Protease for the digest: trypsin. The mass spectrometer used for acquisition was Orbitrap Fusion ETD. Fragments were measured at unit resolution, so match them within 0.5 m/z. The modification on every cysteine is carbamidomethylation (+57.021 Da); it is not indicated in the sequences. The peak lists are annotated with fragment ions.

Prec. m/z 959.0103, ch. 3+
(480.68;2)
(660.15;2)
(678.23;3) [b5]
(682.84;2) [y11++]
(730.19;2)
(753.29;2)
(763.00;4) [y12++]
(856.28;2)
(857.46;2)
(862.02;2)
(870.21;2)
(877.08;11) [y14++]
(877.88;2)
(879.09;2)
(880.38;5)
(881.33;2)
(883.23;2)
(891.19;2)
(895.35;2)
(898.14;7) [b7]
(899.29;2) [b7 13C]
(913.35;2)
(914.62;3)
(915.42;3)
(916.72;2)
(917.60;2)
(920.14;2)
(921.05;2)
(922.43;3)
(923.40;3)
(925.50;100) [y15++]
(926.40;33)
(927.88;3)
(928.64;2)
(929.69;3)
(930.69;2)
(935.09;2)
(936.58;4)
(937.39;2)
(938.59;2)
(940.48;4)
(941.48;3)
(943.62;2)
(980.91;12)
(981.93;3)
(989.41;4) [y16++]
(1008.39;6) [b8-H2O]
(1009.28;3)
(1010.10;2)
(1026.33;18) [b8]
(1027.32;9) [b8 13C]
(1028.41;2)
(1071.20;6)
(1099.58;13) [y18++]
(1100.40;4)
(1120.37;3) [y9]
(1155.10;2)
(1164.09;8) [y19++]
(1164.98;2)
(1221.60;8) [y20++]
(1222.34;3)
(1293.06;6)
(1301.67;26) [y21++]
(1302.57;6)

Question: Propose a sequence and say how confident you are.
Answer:
  CICDEGYQPPMCEDCPSCGSHCR	high

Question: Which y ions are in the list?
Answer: y9, y11, y12, y14, y15, y16, y18, y19, y20 and y21.

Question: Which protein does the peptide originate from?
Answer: Integrin beta-2 (Itgb2, P11835), residues 602 to 624.